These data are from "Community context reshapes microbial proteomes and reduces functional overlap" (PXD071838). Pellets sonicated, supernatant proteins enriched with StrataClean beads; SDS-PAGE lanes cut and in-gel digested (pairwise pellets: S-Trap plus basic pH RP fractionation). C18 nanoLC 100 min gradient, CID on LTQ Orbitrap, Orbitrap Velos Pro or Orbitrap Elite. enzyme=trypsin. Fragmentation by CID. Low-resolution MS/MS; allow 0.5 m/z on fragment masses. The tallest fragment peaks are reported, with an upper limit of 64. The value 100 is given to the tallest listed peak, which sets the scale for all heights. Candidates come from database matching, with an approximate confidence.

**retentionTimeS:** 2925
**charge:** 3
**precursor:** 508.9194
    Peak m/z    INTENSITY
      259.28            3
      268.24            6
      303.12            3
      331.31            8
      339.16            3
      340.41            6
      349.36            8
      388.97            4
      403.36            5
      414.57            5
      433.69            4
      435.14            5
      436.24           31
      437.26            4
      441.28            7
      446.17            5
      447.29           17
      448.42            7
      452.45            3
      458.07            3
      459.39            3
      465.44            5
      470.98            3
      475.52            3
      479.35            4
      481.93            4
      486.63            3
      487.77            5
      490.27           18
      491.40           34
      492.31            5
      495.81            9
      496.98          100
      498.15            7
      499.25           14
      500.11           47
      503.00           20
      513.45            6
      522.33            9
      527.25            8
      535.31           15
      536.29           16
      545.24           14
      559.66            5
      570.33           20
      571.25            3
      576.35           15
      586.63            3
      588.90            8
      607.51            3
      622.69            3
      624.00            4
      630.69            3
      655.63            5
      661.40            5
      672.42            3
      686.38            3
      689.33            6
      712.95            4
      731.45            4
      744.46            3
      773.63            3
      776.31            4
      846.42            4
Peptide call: YPLIEDDGSVSTTK [99%]
Elemental formula: C66H105N15O26; Mass error: +0.6 ppm; Organism: Butyrivibrio fibrisolvens; Observed mass: 1523.736 Da
Fragment annotation: 436.24 is y4, 437.26 is y4+i, 495.81 is b9^2, 503.00 is precursor-H2O^3, 535.31 is y5, 536.29 is b10-H2O^2, 545.24 is b10^2, 576.35 is y11^2, 588.90 is b11^2, 731.45 is b6, 846.42 is b7